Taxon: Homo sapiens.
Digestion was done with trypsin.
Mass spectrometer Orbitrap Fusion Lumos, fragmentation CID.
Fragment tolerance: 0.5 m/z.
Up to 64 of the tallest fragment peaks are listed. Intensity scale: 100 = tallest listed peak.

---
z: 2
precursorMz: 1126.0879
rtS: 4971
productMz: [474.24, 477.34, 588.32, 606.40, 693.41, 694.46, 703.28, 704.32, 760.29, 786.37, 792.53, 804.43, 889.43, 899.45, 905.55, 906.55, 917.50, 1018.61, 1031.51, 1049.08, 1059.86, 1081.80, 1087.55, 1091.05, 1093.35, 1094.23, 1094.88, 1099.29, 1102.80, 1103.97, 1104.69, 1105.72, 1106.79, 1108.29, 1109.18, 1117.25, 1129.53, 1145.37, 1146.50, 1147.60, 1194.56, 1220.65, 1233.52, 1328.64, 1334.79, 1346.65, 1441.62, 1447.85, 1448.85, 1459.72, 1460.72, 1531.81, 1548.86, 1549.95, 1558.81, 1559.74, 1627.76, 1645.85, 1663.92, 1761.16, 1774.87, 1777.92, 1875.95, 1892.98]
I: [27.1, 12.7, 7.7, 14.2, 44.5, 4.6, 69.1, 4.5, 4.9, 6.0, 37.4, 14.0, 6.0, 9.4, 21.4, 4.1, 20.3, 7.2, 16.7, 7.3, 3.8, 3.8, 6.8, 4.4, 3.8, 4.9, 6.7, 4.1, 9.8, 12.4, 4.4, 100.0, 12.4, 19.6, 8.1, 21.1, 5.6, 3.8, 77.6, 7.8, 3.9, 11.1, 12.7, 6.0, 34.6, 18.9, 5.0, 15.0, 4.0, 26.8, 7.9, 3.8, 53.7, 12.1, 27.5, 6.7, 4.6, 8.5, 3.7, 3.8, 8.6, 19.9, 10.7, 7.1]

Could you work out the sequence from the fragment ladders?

The neutral mass of the precursor (m/z 1126.0879, 2+) is 2250.161 Da.

y series from the C-terminal end, starting value H2O + H+ (19.018):
y2 477.34: +458.32 = possibly K(+229.16) + T
y3 606.40: +129.06 = E
y4 693.41: +87.01 = S
y5 792.53: +99.12 = V
y6 905.55: +113.02 = L/I
y7 1018.61: +113.06 = L/I
y8 1105.72: +87.11 = S
y9 1220.65: +114.93 = D
y10 1334.79: +114.14 = N
y11 1447.85: +113.06 = L/I
y12 1548.86: +101.01 = T
y13 1663.92: +115.06 = D
y14 1777.92: +114.00 = N
y15 1892.98: +115.06 = D
Remaining mass between the last y ion and MH+: 358.19 = E with the terminal +229.16

We read the b series from the N-terminus, starting from a proton (1.007):
b2 474.24: +473.23 = possibly D + E, or F + P, or L/I + M, or M(+15.99) + P, after taking off the terminal +229.16
b3 588.32: +114.08 = N
b4 703.28: +114.96 = D
b5 804.43: +101.15 = T
b6 917.50: +113.07 = L/I
b7 1031.51: +114.01 = N
b8 1146.50: +114.99 = D
b9 1233.52: +87.02 = S
b10 1346.65: +113.13 = L/I
b11 1459.72: +113.07 = L/I
b12 1558.81: +99.09 = V
b13 1645.85: +87.04 = S
b14 1774.87: +129.02 = E
b15 1875.95: +101.08 = T
Beyond the last b ion, up to the whole peptide (MH+, less water): 357.21 = K(+229.16)

The sequence assigned to this spectrum is [TMT6plex]-EDNDTINDSLIVSETK[TMT6plex], and its computed mass is 2250.163 Da. The ladders do not distinguish L from I.

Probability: 0.99
Fragment annotation:
477.34 y2
606.40 y3
693.41 y4
792.53 y5
905.55 y6
1018.61 y7
1105.72 y8
1220.65 y9
1334.79 y10
1447.85 y11
1548.86 y12
1663.92 y13
1777.92 y14
1892.98 y15
474.24 b2
588.32 b3
703.28 b4
804.43 b5
917.50 b6
1031.51 b7
1146.50 b8
1233.52 b9
1346.65 b10
1459.72 b11
1558.81 b12
1645.85 b13
1774.87 b14
1875.95 b15
1531.81 y12-NH3
786.37 b5-H2O
899.45 b6-H2O
1129.53 b8-NH3
1328.64 b10-H2O
1441.62 b11-H2O
1627.76 b13-H2O
889.43 a6
1117.25 p-H2O^2
694.46 y4 iso1
704.32 b4 iso1
906.55 y6 iso1
1106.79 y8 iso1
1147.60 b8 iso1
1448.85 y11 iso1
1460.72 b11 iso1
1549.95 y12 iso1
1559.74 b12 iso1